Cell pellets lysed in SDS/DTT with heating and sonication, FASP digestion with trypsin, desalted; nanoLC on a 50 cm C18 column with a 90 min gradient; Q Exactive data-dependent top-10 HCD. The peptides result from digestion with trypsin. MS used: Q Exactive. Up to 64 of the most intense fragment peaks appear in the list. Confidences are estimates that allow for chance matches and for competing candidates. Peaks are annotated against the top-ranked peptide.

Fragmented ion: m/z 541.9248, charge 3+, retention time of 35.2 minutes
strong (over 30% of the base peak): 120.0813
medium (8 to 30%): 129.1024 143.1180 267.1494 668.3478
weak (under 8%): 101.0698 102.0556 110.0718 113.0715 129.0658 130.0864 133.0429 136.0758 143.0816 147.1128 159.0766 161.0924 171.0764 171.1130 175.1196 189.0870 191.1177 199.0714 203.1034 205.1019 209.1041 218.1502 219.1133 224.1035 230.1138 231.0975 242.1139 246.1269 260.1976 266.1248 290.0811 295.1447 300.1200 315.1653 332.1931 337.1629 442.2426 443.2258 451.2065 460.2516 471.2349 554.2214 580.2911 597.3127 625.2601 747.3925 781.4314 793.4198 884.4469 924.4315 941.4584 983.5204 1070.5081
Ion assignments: 120.0813 is F immonium, 267.1494 is a_2, 668.3478 is y_6, 129.1024 is y_1-18, 597.3127 is y_5, 147.1128 is y_1, 941.4584 is y_8, 130.0864 is y_1-17, 110.0718 is H immonium, 443.2258 is y_4-17, 295.1447 is b_2, 460.2516 is y_4, 781.4314 is y_7, 332.1931 is y_3, 171.0764 is int(ST-18), 191.1177 is int(FA-28), 102.0556 is E immonium, 209.1041 is int(AH), 266.1248 is int(HQ), 133.0429 is C(cam) immonium, 219.1133 is int(FA), 189.0870 is int(ST), 101.0698 is Q immonium, 218.1502 is y_2, 451.2065 is int(AHQN), 231.0975 is int(TE), 159.0766 is int(AS), 924.4315 is y_8-17, 337.1629 is int(AHQ), 203.1034 is int(TE-28), 290.0811 is int(EC(cam)), 442.2426 is y_4-18, 1070.5081 is y_9, 161.0924 is int(ST-28), 471.2349 is y_8^2, 315.1653 is y_3-17
First choice: FFASTEC(cam)IAHQNAK - secure, 99%
Mods: carbamidomethylation on C7; Formula: C71H106N20O22S; Precursor error: +0.9 ppm; Intensity explained: 82%; Bond coverage: 10 of 13; Protein match: Enoyl-[acyl-carrier-protein] reductase FabK (FUT82_07600, A0AAE6IV95); Residues the ladder does not order: A3-T5